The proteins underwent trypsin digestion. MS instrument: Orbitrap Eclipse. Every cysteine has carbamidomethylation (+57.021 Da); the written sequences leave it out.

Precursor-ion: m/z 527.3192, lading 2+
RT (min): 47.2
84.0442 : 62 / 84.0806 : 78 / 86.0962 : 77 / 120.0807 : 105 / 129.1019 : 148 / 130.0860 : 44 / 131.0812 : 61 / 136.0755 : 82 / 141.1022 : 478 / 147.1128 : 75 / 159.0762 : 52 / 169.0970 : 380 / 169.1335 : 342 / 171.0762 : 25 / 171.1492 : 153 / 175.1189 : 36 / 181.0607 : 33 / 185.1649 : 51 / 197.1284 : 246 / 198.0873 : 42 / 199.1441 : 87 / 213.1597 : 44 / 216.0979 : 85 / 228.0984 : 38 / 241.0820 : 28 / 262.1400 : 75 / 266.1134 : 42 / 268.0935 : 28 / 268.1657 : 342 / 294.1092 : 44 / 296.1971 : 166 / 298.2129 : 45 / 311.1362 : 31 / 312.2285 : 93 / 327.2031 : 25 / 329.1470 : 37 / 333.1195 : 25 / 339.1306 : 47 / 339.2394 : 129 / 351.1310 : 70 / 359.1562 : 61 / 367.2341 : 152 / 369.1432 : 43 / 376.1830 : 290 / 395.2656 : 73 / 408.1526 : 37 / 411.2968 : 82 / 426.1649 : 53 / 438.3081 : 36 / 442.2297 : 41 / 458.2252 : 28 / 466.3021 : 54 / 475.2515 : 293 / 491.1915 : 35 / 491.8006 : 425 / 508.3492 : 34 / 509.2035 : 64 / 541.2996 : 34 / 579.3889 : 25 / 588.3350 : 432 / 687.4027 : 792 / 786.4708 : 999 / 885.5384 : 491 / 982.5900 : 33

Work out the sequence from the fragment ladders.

The precursor ion at m/z 527.3192 carries charge 2+, so its neutral mass is 1052.624 Da.

y series read C-terminus first; origin at water plus a proton (19.018):
y1 147.1128: +128.0950 = K
y2 262.1400: +115.0272 = D
y3 376.1830: +114.0430 = N
y4 475.2515: +99.0685 = V
y5 588.3350: +113.0835 = L/I
y6 687.4027: +99.0677 = V
y7 786.4708: +99.0681 = V
y8 885.5384: +99.0676 = V
y9 982.5900: +97.0516 = P
Intact peptide (MH+) less the final y ion: 71.04 = A

For the b series, read from the N-terminus and start from a proton (1.007):
b2 169.0970: +168.0897 = possibly A + P
b3 268.1657: +99.0687 = V
b4 367.2341: +99.0684 = V
b5 466.3021: +99.0680 = V
b6 579.3889: +113.0868 = L/I

With a calculated mass of 1052.623 Da, APVVVLVNDK is the matched peptide. The steps do not tell L from I, so the letters chosen there are not shown by the ladders.

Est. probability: 99%
Peak labels: y(7) = 786.4708; y(6) = 687.4027; y(8) = 885.5384; a(2) = 141.1022; y(5) = 588.3350; y(9)^2+ = 491.8006; b(2) = 169.0970; internal PV-CO = 169.1335; b(3) = 268.1657; y(4) = 475.2515; y(3) = 376.1830; internal PV = 197.1284; internal PVV = 296.1971; internal VV-CO = 171.1492; b(4) = 367.2341; y(1)-H2O = 129.1019; a(4) = 339.2394; internal VVL = 312.2285; internal VV = 199.1441; internal VVVL = 411.2968; imm(K-NH3) = 84.0806; imm(L/I) = 86.0962; y(1) = 147.1128; y(2) = 262.1400; internal PVVV = 395.2656; y(3)-NH3 = 359.1562; b(5) = 466.3021; internal VL-CO = 185.1649; internal VVV = 298.2129; internal VL = 213.1597; y(1)-NH3 = 130.0860; internal LVND = 442.2297; internal VND = 329.1470; a(5) = 438.3081; internal PVVVL = 508.3492; y(9) = 982.5900; y(4)-NH3 = 458.2252; b(6) = 579.3889; internal LVN = 327.2031